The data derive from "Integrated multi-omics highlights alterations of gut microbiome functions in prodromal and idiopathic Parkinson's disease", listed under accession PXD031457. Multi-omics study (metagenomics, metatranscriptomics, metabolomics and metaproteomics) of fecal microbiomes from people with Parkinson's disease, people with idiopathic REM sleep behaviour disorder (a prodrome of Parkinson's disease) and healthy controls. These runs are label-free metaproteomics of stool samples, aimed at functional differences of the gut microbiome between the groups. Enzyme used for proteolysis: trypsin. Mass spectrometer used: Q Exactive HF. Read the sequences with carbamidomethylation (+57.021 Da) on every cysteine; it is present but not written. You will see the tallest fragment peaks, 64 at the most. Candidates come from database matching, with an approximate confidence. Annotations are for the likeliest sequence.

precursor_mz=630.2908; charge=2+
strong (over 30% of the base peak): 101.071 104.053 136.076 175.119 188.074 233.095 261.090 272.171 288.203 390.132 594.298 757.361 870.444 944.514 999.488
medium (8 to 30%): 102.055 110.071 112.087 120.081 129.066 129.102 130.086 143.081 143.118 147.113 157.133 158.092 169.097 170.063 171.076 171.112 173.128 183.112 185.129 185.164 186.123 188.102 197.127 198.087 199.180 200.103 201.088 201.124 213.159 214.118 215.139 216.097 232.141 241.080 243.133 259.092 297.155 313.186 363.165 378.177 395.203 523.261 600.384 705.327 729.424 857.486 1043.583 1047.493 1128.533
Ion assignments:
- 757.361: y(6)
- 261.090: b(2)
- 233.095: a(2)
- 175.119: y(1)
- 104.053: M immonium
- 390.132: b(3)
- 594.298: y(5)
- 136.076: Y immonium
- 999.488: y(8)
- 101.071: Q immonium
- 870.444: y(7)
- 200.103: internal AQ
- 215.139: internal EI-CO
- 259.092: internal EE
- 102.055: E immonium
- 395.203: y(3)
- 523.261: y(4)
- 232.141: y(2)
- 158.092: y(1)-NH3
- 363.165: internal YAQ
- 243.133: internal EI
- 1128.533: y(9)
- 378.177: y(3)-NH3
- 112.087: R-NH3 immonium
- 241.080: internal EE-H2O
Top candidate: MEEIYAQYGR (confidence 99%)
PTMs: none
Molecular formula: C55H82N14O18S
Calculated monoisotopic mass: 1258.5652 Da
Explained intensity: 56%
Bond coverage: 9 of 9
Precursor neutral mass: 1258.567 Da
Order not fixed by the main ion series: none